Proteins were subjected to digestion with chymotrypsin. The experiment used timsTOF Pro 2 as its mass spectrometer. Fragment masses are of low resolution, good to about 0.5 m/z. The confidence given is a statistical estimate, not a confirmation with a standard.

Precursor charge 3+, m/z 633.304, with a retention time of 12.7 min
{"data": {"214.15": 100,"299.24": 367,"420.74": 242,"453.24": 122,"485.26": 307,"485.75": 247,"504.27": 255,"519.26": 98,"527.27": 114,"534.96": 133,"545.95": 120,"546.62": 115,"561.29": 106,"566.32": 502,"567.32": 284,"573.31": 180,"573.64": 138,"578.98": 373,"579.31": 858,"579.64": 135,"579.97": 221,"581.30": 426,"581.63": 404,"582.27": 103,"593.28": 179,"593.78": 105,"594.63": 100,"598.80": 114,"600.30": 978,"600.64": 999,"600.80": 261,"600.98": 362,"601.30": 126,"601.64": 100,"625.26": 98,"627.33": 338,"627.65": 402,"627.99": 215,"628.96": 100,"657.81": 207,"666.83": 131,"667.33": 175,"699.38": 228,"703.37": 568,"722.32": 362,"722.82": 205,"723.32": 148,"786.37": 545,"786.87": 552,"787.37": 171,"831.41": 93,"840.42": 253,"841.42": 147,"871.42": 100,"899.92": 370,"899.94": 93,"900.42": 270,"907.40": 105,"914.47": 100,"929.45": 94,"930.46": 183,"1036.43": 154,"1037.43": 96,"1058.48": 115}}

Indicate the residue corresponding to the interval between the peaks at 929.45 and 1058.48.
That is a gap of 129.03, so it matches glutamate (E) (residue mass 129.04).

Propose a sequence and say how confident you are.
VGGIKEDTEEHHLRDY, near certain

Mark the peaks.
* 600.30 = y9(2+)
* 703.37 = y5
* 786.37 = y12(2+)
* 566.32 = y4
* 581.30 = y14(3+)
* 627.65 = precursor-18(3+)
* 899.92 = y15(2+)
* 722.32 = y11(2+)
* 485.26 = y7(2+)
* 840.42 = y6
* 420.74 = y6(2+)
* 699.38 = b7
* 657.81 = y10(2+) or b12-18(2+)
* 841.42 = y6 iso1
* 666.83 = b12(2+)
* 453.24 = y3
* 1058.48 = b10
* 214.15 = b3
* 871.42 = y14(2+)
* 929.45 = b9

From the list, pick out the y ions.
y3, y4, y5, y6, y7, y9, y11, y12, y14 and y15.

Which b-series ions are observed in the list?
b3, b7, b9, b10 and b12.